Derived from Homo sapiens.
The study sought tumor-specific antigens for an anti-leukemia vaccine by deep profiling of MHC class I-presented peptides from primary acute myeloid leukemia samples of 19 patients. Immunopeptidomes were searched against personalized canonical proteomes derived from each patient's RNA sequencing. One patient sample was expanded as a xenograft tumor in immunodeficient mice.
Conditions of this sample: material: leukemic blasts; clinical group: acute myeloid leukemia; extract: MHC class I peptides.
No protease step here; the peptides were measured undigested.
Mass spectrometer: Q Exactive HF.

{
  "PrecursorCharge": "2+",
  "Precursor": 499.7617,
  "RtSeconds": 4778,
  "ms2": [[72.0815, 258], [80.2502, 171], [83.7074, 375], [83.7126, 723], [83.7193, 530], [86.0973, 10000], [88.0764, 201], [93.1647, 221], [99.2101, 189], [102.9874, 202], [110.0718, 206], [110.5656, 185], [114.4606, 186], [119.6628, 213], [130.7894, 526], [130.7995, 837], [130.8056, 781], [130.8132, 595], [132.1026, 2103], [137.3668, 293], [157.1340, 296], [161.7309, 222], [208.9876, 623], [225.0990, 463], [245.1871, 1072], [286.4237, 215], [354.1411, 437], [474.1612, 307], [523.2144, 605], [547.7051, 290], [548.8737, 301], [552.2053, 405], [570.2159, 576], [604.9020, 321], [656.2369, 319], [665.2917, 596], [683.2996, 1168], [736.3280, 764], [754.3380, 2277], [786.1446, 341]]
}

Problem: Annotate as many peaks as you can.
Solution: 132.1026 -> y1+ +L, 245.1871 -> y2+ +L, 225.0990 -> b2+ +SH, 354.1411 -> b3+ +E, 570.2159 -> b5+ +DT, 683.2996 -> b6+ +L, 754.3380 -> b7+ +A, 552.2053 -> b5-H2O+, 665.2917 -> b6-H2O+, 736.3280 -> b7-H2O+, 86.0973 -> imm L/I, 110.0718 -> imm H

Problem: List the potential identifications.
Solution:
1. SHEDTLALL | 99%

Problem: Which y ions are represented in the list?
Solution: y1 and y2.